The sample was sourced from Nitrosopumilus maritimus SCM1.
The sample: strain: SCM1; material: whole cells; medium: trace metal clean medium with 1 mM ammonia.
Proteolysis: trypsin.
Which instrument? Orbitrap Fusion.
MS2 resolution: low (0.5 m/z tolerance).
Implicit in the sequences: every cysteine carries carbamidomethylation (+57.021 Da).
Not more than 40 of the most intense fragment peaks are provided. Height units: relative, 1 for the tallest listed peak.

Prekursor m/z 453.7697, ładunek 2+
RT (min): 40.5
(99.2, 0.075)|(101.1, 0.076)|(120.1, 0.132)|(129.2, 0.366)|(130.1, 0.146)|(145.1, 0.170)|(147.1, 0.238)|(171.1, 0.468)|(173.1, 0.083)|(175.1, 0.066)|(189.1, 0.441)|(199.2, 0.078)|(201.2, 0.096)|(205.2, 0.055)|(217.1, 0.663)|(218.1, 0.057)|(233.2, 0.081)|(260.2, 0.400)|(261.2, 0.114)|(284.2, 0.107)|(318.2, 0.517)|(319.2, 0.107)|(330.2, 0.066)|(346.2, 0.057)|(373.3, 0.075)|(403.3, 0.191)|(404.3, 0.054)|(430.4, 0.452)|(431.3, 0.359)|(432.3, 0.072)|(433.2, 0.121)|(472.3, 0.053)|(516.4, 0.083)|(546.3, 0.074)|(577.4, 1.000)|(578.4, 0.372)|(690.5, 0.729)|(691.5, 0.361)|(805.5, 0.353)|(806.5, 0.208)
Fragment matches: 147.1: y1 | 260.2: y2 | 373.3: y3 | 430.4: y4 | 577.4: y5 | 690.5: y6 | 805.5: y7 | 403.3: y7^2 | 217.1: b2 | 330.2: b3 | 129.2: y1-H2O | 199.2: b2-H2O | 516.4: b5-H2O | 189.1: a2 | 120.1: immonium F | 578.4: y5 iso1 | 691.5: y6 iso1 | 806.5: y7 iso1
Best hit: TDIFGLLK
Match probability: 0.99
Mods: none
Elemental formula: C43H71N9O12
Calculated mass: 905.5222 Da
Precursor error: +2.9 ppm
Share of listed intensity explained: 67%
Cleavages seen: 7 of 7
Protein: Succinate--CoA ligase [ADP-forming] subunit alpha (sucD, A9A4P2)
Location: 2-9
Species: Nitrosopumilus maritimus
Observed mass: 905.525 Da